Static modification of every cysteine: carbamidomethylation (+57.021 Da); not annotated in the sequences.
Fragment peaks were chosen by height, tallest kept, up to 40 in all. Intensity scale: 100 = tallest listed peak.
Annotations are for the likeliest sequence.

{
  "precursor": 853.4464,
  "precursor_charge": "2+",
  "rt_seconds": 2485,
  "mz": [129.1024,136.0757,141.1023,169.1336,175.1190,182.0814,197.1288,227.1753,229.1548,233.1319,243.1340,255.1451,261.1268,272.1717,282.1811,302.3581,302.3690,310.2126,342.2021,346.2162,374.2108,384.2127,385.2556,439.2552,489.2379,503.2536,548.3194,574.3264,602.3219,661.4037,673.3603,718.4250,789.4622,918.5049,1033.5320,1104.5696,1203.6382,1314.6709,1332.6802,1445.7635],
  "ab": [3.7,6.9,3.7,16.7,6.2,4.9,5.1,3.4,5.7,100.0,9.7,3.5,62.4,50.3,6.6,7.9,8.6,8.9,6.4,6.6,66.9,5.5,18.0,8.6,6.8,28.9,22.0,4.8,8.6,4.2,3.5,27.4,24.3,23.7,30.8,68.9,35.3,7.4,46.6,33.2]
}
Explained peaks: immonium Y at 136.08, y_1 at 175.12, b_2-CH4SO at 197.13, int. II at 227.18, a_2 at 233.13, int. IE at 243.13, y_2-NH3 at 255.15, b_2 at 261.13, y_2 at 272.17, b_3-CH4SO at 310.21, int. IEV at 342.20, a_3 at 346.22, b_3 at 374.21, y_3 at 385.26, b_4-CH4SO at 439.26, b_4 at 503.25, y_4 at 548.32, a_5 at 574.33, b_5 at 602.32, y_5 at 661.40, b_6 at 673.36, y_6 at 718.43, y_7 at 789.46, y_8 at 918.50, y_9 at 1033.53, y_10 at 1104.57, y_11 at 1203.64, y_12-H2O at 1314.67, y_12 at 1332.68, y_13 at 1445.76
Call: M(ox)IIEVADEAGIYIPR
P(correct): 0.99
Other candidates: none found
Calculated mass: 1704.8757 Da
Precursor mass error: +1.5 ppm
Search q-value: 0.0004

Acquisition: This one is from Legionella pneumophila. Sucrose gradient membrane fractionation into 12 fractions, optional 8 M urea extraction, SDS-PAGE, in-gel trypsin/chymotrypsin digestion; Easy-nLC 1200 reversed phase 57 or 87 min gradient, Q Exactive HF data-dependent HCD. The digest was prepared with trypsin. These are HCD spectra.